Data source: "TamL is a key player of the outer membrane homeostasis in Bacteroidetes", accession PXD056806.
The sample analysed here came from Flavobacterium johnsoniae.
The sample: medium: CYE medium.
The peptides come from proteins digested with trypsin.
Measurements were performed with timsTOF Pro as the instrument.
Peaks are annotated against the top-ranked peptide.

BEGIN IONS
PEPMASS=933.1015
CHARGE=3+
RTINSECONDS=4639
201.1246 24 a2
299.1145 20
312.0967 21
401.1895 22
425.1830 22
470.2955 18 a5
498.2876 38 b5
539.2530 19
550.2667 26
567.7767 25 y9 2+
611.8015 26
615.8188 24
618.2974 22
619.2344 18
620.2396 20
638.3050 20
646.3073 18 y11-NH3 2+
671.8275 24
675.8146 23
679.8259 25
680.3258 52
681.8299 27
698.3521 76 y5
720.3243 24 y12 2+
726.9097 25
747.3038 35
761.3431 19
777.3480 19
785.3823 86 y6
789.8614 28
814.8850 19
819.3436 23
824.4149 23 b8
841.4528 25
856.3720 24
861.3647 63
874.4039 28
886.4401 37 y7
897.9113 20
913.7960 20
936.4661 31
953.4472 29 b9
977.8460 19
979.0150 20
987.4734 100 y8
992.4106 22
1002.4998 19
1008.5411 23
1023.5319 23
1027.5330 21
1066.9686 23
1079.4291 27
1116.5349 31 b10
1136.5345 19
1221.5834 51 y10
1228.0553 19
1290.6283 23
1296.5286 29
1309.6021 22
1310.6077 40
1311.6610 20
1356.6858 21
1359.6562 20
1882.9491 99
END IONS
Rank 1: EVVGINPDEYIEMSSFTTSPYYQK
Est. probability: 0.90
Modified residues: none | Calculated mass: 2796.2840 Da | Precursor error: -0.5 ppm | Observed mass: 2796.283 Da